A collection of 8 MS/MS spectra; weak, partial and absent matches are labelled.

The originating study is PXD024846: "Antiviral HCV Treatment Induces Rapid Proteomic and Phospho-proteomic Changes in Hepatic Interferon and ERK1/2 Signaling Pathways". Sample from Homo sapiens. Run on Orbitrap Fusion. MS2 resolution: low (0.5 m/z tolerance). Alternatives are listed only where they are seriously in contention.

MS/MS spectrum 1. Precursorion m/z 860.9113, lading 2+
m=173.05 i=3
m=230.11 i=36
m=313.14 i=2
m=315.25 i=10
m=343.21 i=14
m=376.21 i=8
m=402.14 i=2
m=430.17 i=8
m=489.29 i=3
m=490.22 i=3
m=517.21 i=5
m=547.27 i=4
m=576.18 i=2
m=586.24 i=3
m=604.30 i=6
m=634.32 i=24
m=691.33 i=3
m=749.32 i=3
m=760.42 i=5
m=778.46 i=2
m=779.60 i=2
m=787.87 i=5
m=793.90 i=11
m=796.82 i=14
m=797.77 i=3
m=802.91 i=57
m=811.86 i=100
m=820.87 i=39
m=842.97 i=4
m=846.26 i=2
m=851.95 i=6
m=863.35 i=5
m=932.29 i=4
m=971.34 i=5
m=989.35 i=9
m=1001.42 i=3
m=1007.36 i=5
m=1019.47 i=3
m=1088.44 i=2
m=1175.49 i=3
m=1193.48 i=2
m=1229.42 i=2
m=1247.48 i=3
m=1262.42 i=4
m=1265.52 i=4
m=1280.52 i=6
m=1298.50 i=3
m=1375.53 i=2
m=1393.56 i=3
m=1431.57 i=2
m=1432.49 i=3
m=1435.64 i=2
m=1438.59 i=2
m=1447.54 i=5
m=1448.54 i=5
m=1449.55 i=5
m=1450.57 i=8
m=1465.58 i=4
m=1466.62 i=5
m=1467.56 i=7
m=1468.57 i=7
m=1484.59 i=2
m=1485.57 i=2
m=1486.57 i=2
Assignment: [TMT6plex]-LSSSSS[Phospho]NDSGNK[TMT6plex], probable or [TMT6plex]-LSSSS[Phospho]SNDSGNK[TMT6plex], outside chance
These differ only in where the modification sits.
Peak labels, assuming the first: 811.86 precursor-H3PO4++, 634.32 y4+, 343.21 b1+, 315.25 a1+, 989.35 b8-H3PO4+, 376.21 y1+, 430.17 b2+, 1280.52 y11-H3PO4+, 851.95 precursor-H2O++, 604.30 b4+, 863.35 y6+, 517.21 b3+, 760.42 b6-H3PO4+, 547.27 y3+, 932.29 y7-H3PO4+, 749.32 y5+, 586.24 b4-H2O+, 1247.48 b11-H3PO4+, 489.29 a3+, 490.22 y2+, 691.33 b5+, 1019.47 y8-H3PO4+, 1193.48 y10-H3PO4+, 846.26 y6-NH3+, 402.14 a2+

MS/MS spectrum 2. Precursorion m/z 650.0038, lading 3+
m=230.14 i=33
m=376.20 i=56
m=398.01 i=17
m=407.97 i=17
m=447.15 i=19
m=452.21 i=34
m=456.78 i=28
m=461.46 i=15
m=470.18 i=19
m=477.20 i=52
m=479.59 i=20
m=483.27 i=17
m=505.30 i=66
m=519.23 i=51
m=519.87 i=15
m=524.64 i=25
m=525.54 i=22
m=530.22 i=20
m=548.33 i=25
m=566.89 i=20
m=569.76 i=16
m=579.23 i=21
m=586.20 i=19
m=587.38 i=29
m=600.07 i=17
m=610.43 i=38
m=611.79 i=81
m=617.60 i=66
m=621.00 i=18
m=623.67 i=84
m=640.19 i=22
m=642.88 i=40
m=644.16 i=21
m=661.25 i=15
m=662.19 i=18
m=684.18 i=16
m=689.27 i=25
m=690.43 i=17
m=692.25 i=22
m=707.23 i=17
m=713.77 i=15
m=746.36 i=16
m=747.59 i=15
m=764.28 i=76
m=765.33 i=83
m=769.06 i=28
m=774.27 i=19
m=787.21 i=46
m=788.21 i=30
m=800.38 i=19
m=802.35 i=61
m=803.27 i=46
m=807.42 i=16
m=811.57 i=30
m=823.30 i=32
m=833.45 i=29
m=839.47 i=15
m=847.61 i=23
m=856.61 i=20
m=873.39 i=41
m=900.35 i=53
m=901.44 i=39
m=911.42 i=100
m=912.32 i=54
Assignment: [TMT6plex]-SVS[Phospho]GFLHFDTATK[TMT6plex], uncertain or [TMT6plex]-S[Phospho]VSGFLHFDTATK[TMT6plex], uncertain
These differ only in where the modification sits.
Peak labels, assuming the first: 911.42 y6+, 764.28 y5+, 617.60 precursor-H3PO4+++, 802.35 b6-H3PO4+, 376.20 y1+, 912.32 y6+ iso1, 900.35 b6+, 477.20 y2+, 519.23 b7++, 787.21 b5+ or b12++, 901.44 b6+ iso1, 524.64 y7++, 548.33 y3+, 689.27 b5-H3PO4+, 640.19 b4+, 644.16 precursor-H2O+++, 530.22 y3-H2O+, 470.18 b7-H3PO4++, 746.36 y5-H2O+

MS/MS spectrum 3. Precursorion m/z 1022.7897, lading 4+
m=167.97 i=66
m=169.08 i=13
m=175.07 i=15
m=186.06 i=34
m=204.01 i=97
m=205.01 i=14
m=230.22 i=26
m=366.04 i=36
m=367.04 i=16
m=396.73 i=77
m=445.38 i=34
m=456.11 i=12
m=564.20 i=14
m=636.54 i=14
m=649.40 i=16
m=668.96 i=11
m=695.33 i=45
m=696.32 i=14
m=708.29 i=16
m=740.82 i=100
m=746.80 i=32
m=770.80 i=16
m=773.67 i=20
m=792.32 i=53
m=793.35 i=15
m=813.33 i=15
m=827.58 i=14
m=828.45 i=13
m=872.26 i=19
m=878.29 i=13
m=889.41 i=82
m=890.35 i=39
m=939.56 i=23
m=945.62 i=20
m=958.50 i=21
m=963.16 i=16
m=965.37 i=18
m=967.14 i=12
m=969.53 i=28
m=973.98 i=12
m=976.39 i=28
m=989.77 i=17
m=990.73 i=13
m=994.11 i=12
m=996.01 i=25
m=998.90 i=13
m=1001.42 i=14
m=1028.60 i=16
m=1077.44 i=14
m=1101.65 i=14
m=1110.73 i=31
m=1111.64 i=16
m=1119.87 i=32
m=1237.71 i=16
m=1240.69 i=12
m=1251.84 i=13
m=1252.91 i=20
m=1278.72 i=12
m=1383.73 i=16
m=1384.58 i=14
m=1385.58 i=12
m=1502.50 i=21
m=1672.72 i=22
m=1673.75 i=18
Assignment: [TMT6plex]-LTSGK[TMT6plex]LS[Phospho]GINEIPRPFS[Phospho]PPVTSNTSPPPAAPLAR, uncertain or [TMT6plex]-LTS[Phospho]GK[TMT6plex]LSGINEIPRPFS[Phospho]PPVTSNTSPPPAAPLAR, outside chance or [TMT6plex]-LT[Phospho]SGK[TMT6plex]LSGINEIPRPFS[Phospho]PPVTSNTSPPPAAPLAR, outside chance or [TMT6plex]-LTSGK[TMT6plex]LSGINEIPRPFS[Phospho]PPVT[Phospho]SNTSPPPAAPLAR, outside chance
These differ only in where the modification sits.
Peak labels, assuming the first: 889.41 y9+, 396.73 y8++, 792.32 y8+, 695.33 y7+, 890.35 y9+ iso1, 445.38 y9++, 976.39 y10+, 1672.72 y17+, 958.50 y10-H2O+, 945.62 b5+, 1673.75 y17+ iso1, 649.40 b9-H3PO4++, 770.80 b11-H3PO4++, 175.07 y1+, 793.35 y8+ iso1, 696.32 y7+ iso1, 827.58 b12-H3PO4++, 564.20 b7-H3PO4++, 1077.44 y11+, 456.11 y4+, 994.11 y19++

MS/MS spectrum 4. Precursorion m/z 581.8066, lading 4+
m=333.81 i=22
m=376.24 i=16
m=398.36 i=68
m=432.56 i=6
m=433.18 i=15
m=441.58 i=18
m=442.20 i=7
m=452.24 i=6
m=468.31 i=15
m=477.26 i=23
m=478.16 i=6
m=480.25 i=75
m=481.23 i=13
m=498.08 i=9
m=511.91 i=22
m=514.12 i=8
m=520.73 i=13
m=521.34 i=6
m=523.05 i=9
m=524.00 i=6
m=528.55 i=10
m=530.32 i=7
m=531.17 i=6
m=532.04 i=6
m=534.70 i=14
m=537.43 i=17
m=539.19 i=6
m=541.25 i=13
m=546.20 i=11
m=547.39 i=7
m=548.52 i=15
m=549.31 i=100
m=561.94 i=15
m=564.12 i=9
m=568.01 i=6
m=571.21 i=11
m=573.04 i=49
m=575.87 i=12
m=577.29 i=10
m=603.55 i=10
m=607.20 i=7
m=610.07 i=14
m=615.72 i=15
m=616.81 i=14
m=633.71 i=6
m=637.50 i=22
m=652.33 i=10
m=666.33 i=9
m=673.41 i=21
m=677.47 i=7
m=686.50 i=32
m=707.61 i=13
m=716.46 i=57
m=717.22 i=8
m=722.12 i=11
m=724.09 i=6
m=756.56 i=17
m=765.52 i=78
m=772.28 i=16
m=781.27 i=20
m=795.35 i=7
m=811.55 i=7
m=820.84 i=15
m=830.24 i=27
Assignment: [TMT6plex]-IHWESASLLRSEET[Phospho]K[TMT6plex], uncertain or [TMT6plex]-IHWESASLLRS[Phospho]EETK[TMT6plex], outside chance
These differ only in where the modification sits.
Peak labels, assuming the first: 765.52 y11++, 480.25 b2+, 398.36 b4++, 716.46 y11-H3PO4++, 686.50 y9++ or y3+, 477.26 b6++, 333.81 b3++, 376.24 y1+, 520.73 b7++, 481.23 b2+ iso1, 722.12 y10++, 666.33 b3+, 795.35 b4+, 539.19 y2-H2O+

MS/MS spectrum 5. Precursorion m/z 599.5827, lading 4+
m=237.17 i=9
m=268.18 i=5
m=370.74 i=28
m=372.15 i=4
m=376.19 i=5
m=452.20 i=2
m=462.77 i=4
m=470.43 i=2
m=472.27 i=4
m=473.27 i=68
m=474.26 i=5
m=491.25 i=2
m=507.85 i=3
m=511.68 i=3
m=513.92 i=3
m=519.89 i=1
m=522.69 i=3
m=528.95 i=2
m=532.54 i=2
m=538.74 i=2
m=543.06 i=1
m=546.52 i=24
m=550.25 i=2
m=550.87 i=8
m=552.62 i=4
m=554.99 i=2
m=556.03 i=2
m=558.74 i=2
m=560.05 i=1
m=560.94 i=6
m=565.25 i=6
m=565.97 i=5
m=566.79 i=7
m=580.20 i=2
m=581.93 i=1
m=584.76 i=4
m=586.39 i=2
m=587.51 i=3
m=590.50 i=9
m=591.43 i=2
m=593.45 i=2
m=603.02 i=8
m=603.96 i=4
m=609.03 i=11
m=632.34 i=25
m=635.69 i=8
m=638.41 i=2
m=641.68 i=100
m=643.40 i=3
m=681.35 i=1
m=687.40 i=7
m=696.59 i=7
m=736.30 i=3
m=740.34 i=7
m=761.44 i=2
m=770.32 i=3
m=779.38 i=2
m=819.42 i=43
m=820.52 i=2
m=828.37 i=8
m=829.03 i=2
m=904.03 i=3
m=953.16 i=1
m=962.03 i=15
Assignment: [TMT6plex]-K[TMT6plex]RPS[Phospho]LPSS[Phospho]PSPGLPK[TMT6plex], probable
Peak labels: 641.68 b13+++ or b14-H3PO4+++, 473.27 y2+, 819.42 b10-H2O++, 370.74 y5++, 546.52 y8++, 962.03 b13++, 609.03 b13-H3PO4+++ or b6++, 237.17 y2++, 828.37 b10++ or b11-H3PO4++, 740.34 y5+, 687.40 b8-H3PO4++, 474.26 y2+ iso1, 376.19 y1+, 462.77 y7++, 643.40 y4+, 587.51 b1+, 586.39 y3+, 638.41 y10++

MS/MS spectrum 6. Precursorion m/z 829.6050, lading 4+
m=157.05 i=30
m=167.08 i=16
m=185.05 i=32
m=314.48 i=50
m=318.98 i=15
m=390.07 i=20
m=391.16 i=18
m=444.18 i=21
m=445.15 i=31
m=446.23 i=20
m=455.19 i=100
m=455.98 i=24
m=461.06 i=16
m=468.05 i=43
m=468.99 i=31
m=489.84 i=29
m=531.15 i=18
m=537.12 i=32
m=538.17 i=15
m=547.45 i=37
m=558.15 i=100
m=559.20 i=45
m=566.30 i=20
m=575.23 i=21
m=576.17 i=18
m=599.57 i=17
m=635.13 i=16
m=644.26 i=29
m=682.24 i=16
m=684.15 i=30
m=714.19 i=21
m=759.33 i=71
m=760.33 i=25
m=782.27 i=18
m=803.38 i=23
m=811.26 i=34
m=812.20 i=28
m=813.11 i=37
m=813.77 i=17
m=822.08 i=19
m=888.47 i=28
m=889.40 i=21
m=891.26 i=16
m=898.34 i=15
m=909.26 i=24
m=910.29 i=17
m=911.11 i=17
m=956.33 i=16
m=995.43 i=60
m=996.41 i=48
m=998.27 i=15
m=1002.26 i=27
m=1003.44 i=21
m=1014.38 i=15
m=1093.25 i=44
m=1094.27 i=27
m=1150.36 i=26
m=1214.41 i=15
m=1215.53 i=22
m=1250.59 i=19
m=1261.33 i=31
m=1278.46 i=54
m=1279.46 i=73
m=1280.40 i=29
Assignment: [TMT6plex]-TISIDENM[Oxidation]EPS[Phospho]PTGDFYPSPSS[Phospho]PAAGSR, favoured or [TMT6plex]-TISIDENM[Oxidation]EPS[Phospho]PTGDFYPSPS[Phospho]SPAAGSR, outside chance or [TMT6plex]-TISIDENM[Oxidation]EPSPT[Phospho]GDFYPSPSS[Phospho]PAAGSR, outside chance
These differ only in where the modification sits.
Peak labels, assuming the first: 558.15 y6+, 455.19 y9++, 1279.46 y23++, 759.33 b5+, 995.43 y11-H3PO4+, 1278.46 b9+, 996.41 y11-H3PO4+ iso1, 559.20 y6+ iso1, 1093.25 y11+, 811.26 y9-H3PO4+, 157.05 y1-H2O+, 644.26 b4+, 888.47 b6+, 812.20 y8+, 1002.26 b7+, 1094.27 y11+ iso1, 760.33 b5+ iso1, 909.26 y9+, 714.19 y8-H3PO4+, 444.18 b2+, 1003.44 b7+ iso1, 390.07 y4+, 531.15 b3+, 910.29 y9+ iso1, 891.26 y9-H2O+, 461.06 y5+, 1214.41 y22++, 318.98 y3+, 898.34 y10-H3PO4+

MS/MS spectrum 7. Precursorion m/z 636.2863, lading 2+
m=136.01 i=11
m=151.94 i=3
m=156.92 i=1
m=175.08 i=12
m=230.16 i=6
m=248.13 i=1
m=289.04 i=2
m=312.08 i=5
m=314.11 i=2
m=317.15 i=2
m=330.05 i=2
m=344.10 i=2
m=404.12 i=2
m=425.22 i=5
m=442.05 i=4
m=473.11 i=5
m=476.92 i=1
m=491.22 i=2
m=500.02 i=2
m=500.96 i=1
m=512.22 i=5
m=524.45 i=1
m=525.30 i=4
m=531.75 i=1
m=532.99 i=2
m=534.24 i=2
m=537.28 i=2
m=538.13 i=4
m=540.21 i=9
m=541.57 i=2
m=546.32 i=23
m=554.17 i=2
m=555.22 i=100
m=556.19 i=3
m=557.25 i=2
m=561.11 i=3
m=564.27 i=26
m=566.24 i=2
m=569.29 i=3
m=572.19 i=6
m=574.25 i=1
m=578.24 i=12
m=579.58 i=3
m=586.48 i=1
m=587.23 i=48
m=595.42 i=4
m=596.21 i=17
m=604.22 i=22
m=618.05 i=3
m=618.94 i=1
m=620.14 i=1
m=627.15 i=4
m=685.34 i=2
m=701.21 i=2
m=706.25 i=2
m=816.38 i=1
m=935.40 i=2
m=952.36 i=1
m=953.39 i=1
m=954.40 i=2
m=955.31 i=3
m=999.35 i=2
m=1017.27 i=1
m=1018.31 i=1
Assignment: [TMT6plex]-SSS[Phospho]M[Oxidation]ELHR, probable or [TMT6plex]-SS[Phospho]SM[Oxidation]ELHR, outside chance
These differ only in where the modification sits.
Peak labels, assuming the first: 587.23 precursor-H3PO4++, 175.08 y1+, 540.21 b7-H2O++, 425.22 y3+, 312.08 y2+, 473.11 b3-H3PO4+, 627.15 precursor-H2O++, 955.31 y7+, 537.28 y4-NH3+, 289.04 a1+, 999.35 b7-H3PO4+

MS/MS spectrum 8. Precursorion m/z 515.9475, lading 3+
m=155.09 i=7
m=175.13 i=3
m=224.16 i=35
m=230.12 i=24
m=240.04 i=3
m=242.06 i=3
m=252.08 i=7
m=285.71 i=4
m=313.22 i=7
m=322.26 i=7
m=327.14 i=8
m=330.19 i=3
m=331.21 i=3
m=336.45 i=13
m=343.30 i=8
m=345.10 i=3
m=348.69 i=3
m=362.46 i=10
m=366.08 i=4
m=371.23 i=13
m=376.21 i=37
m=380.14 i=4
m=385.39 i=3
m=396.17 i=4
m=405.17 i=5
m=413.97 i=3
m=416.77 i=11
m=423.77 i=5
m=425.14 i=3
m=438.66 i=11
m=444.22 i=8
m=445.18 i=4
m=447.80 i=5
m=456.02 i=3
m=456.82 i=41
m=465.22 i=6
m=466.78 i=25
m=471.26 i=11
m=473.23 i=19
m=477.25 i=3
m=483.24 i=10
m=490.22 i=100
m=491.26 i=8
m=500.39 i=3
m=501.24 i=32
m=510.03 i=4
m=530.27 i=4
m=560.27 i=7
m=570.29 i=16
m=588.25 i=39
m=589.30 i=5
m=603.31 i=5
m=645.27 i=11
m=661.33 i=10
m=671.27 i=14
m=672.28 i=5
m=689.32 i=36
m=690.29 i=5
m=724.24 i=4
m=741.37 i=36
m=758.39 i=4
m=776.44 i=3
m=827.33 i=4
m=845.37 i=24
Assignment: [TMT6plex]-LTGSTSS[Phospho]LNK[TMT6plex], favoured or [TMT6plex]-LTGSTS[Phospho]SLNK[TMT6plex], outside chance
These differ only in where the modification sits.
Peak labels, assuming the first: 490.22 y2+, 588.25 b4+, 376.21 y1+, 689.32 b5+, 501.24 b3+, 845.37 b7-H3PO4+, 473.23 a3+ or y2-NH3+, 570.29 b4-H2O+, 671.27 b5-H2O+, 444.22 b2+, 343.30 b1+, 491.26 y2+ iso1, 690.29 b5+ iso1, 589.30 b4+ iso1, 603.31 y3+, 758.39 b6-H2O+, 776.44 b6+, 345.10 b5++